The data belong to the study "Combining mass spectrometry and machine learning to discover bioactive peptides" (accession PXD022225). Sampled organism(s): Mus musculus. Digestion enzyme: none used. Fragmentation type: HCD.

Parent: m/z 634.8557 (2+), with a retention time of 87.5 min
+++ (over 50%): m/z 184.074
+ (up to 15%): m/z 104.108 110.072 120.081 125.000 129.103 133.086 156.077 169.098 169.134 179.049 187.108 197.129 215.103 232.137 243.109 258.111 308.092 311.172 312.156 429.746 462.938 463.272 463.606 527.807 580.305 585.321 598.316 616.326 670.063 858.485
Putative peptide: VDPVNFKLLSH (99%)
Mods: none
Calculated monoisotopic mass: 1267.6925 Da
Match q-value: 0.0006
Order taken from the database: N5-L9
Fragment annotation: [(110.072, "imm. H"), (120.081, "imm. F"), (156.077, "y1"), (187.108, "a2"), (215.103, "b2"), (243.109, "y2"), (312.156, "b3"), (429.746, "y7 2+"), (527.807, "y9 2+"), (585.321, "y10 2+"), (858.485, "y7")]